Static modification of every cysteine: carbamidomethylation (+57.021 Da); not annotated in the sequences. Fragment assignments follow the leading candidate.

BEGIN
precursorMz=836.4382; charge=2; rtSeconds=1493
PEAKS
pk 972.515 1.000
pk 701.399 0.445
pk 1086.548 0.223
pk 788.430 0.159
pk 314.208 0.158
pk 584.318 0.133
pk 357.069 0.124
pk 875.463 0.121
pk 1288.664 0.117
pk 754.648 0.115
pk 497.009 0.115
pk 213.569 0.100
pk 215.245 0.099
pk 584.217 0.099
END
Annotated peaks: 701.40 y6, 788.43 y7, 875.46 y8, 972.52 y9, 1086.55 y10, 314.21 b3
Peptide matches:
1) VLTANSNPSSPSAAK(lac)R (confidence 0.40)
2) other (confidence 0.60)

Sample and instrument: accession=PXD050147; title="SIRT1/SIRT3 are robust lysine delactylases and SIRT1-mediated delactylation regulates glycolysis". The sample comes from Homo sapiens. Digestion protease: trypsin. Data were collected with HCD fragmentation on Q Exactive HF.